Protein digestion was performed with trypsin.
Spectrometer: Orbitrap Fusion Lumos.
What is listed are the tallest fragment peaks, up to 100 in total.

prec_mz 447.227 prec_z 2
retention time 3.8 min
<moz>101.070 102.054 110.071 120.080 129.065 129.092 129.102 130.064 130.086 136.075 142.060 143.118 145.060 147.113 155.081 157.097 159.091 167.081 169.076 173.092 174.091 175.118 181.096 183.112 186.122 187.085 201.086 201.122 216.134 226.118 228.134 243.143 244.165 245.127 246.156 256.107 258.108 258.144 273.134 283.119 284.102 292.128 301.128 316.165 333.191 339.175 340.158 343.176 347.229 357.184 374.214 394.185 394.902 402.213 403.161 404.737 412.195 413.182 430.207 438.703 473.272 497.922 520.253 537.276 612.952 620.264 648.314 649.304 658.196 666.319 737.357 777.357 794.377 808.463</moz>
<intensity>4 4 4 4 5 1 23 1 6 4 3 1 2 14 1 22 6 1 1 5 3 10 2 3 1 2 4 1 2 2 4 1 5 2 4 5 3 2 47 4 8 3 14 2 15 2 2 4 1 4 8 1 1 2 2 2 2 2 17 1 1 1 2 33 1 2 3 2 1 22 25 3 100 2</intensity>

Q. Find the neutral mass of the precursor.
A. It comes to 892.439 Da, via (m/z − 1.00728) × 2.

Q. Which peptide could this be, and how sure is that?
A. {"VGAEYQAR": "99%"}

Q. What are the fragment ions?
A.
* 175.118 = y1
* 246.156 = y2
* 374.214 = y3
* 537.276 = y4
* 666.319 = y5
* 737.357 = y6
* 794.377 = y7
* 157.097 = b2
* 228.134 = b3
* 520.253 = y4-17
* 648.314 = y5-18
* 777.357 = y7-17
* 129.102 = a2
* 129.065 = internal GA
* 173.092 = internal AE-28
* 201.086 = internal AE
* 258.108 = internal GAE
* 292.128 = internal YQ
* 101.070 = imm. Q
* 102.054 = imm. E
* 136.075 = imm. Y

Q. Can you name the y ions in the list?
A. y1, y2, y3, y4, y5, y6 and y7.

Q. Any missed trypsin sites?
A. Missed sites: 0.

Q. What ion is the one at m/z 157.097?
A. The peak at m/z 157.097 is b2: the first 2 residues (VG), charge 1+.

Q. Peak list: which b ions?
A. b2 and b3.